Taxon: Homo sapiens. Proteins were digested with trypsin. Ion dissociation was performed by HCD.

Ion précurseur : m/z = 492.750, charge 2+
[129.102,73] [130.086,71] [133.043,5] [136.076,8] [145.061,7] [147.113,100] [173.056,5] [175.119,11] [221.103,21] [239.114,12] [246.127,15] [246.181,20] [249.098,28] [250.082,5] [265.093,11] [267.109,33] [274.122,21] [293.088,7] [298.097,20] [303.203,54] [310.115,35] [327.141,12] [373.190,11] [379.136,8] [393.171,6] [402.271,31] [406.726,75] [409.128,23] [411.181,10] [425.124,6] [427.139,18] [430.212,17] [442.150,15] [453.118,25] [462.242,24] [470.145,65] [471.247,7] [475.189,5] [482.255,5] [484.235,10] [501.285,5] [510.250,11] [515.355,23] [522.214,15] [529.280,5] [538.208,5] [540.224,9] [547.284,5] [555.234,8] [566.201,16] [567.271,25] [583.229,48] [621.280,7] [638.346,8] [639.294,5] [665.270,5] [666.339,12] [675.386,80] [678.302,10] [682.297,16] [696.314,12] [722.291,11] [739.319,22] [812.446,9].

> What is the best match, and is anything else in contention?
(+43.01)-EHC(+57.02)LVGVK (firm)

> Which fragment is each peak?
129.102: y1-H2O; 130.086: y1-NH3; 133.043: imm C(cam); 145.061: a1; 147.113: y1; 173.056: b1; 246.127: int C(+57.02)L-CO; 246.181: y2; 274.122: int C(+57.02)L; 298.097: int HC(+57.02); 303.203: y3; 310.115: b2; 373.190: int C(+57.02)LV; 402.271: y4; 406.726: y7^2; 411.181: int HC(+57.02)L; 430.212: int C(+57.02)LVG; 442.150: a3; 470.145: b3; 484.235: parent-NH3^2; 510.250: int HC(+57.02)LV; 515.355: y5; 555.234: a4; 583.229: b4; 675.386: y6; 682.297: b5; 739.319: b6; 812.446: y7